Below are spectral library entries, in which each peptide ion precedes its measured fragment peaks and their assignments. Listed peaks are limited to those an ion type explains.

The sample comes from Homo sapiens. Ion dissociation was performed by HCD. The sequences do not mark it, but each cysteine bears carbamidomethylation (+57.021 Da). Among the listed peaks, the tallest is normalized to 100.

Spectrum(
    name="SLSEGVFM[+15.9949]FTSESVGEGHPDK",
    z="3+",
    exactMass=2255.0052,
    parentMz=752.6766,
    msms=[(102.0553, 11, "immonium E"), (110.0715, 16, "immonium H"), (120.0809, 46, "immonium F"), (129.1023, 33, "y1-H2O"), (130.0862, 17, "y1-NH3"), (147.1129, 29, "y1"), (173.1284, 100, "a2"), (189.0870, 11, "int TS"), (201.1232, 42, "b2"), (213.0866, 7, "int PD"), (217.0811, 13, "int SE"), (274.1023, 12, "int SEG"), (288.1550, 7, "b3"), (295.1103, 10, "int FM[+15.9949]"), (359.1919, 31, "y3"), (553.2684, 12, "y5"), (739.3283, 22, "y7"), (838.4070, 11, "y8"), (842.3729, 13, "y15^2"), (920.4083, 6, "y17^2"), (920.9138, 11, "y17^2+i"), (925.4333, 17, "y9"), (996.4529, 7, "b9-H2O"), (1028.4503, 11, "y19^2"), (1141.5105, 15, "y11"), (1242.5510, 13, "y12"), (1389.6099, 11, "y13")]
)
How sure: very strong, 99%

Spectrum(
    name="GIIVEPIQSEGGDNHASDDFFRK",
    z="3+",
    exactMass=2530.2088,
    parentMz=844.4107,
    msms=[(102.0552, 5, "immonium E"), (110.0714, 16, "immonium H"), (120.0808, 15, "immonium F"), (129.1025, 18, "y1-H2O"), (130.0858, 10, "y1-NH3"), (143.1175, 21, "a2"), (147.1126, 18, "y1"), (171.1130, 22, "b2"), (284.1962, 42, "b3"), (339.2022, 6, "int PIQ"), (383.2640, 10, "b4"), (555.2761, 4, "int PIQSE"), (597.3491, 10, "y4"), (712.3705, 6, "y5"), (841.3613, 13, "y15^2"), (896.8735, 15, "y16-NH3^2"), (905.3901, 11, "y16^2"), (914.4327, 6, "y7"), (961.9265, 5, "y17^2"), (985.4695, 5, "y8"), (1001.9484, 13, "y18-NH3^2"), (1010.4606, 57, "y18^2"), (1010.9611, 100, "y18^2+i"), (1065.9744, 22, "y19-H2O^2"), (1074.9760, 17, "y19^2"), (1075.4852, 24, "y19^2+i")]
)
How sure: very strong, 99%

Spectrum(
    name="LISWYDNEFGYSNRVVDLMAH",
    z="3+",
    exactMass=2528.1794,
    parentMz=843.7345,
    msms=[(110.0715, 41, "immonium H"), (120.0808, 11, "immonium F"), (136.0757, 16, "immonium Y"), (156.0766, 89, "y1"), (159.0915, 30, "immonium W"), (199.1804, 100, "a2"), (201.1227, 8, "int IS"), (209.1030, 7, "y2-H2O"), (227.1144, 37, "y2"), (227.1751, 42, "b2"), (246.1232, 26, "int SW-CO"), (274.1186, 30, "int SW"), (296.1963, 6, "b3-H2O"), (314.2072, 14, "b3"), (358.1545, 11, "y3"), (471.2389, 19, "y4"), (482.2743, 5, "b4-H2O"), (586.2632, 8, "y5"), (681.3347, 7, "y12^2"), (754.8642, 8, "y13^2"), (755.3676, 10, "y13^2+i"), (876.4151, 10, "y15^2"), (876.9151, 15, "y15^2+i"), (933.9263, 15, "y16^2"), (934.4281, 22, "y16^2+i"), (1015.4606, 22, "y17^2"), (1015.9579, 34, "y17^2+i"), (1108.4915, 5, "y18^2"), (1141.5764, 6, "y10"), (1143.5205, 7, "b19-NH3^2"), (1152.0109, 23, "y19^2"), (1152.5149, 38, "y19^2+i")]
)
How sure: very strong, 99%

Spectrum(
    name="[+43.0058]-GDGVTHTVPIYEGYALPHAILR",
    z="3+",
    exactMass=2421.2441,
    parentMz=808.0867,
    msms=[(102.0557, 8, "immonium E"), (110.0720, 20, "immonium H"), (129.1028, 19, "int GV-CO"), (136.0762, 100, "immonium Y"), (157.0972, 8, "int GV"), (175.1196, 20, "y1"), (183.1497, 88, "int PI-CO"), (211.1445, 48, "int PI"), (235.1176, 9, "int PH"), (273.0839, 7, "b3"), (288.2043, 11, "y2"), (292.1289, 6, "int GYA"), (293.1134, 10, "int YE"), (305.1962, 14, "y5^2"), (350.1356, 13, "int YEG"), (353.7223, 24, "y6^2"), (374.2086, 10, "int PIY"), (472.3242, 11, "y4"), (503.2506, 9, "int PIYE"), (609.3862, 9, "y5"), (610.2623, 5, "b6"), (689.4144, 6, "y6-NH3"), (693.3019, 10, "b7-H2O"), (706.4373, 98, "y6"), (711.3011, 8, "b7"), (792.3644, 17, "b8-H2O"), (810.3765, 33, "b8"), (819.5220, 22, "y7"), (890.5602, 26, "y8"), (1020.5140, 21, "b10"), (1053.6277, 9, "y9"), (1110.6434, 29, "y10"), (1183.5870, 6, "b11"), (1239.6871, 13, "y11"), (1369.6412, 12, "b13"), (1402.7518, 12, "y12"), (1403.7576, 19, "y12+i")]
)
How sure: very strong, 99%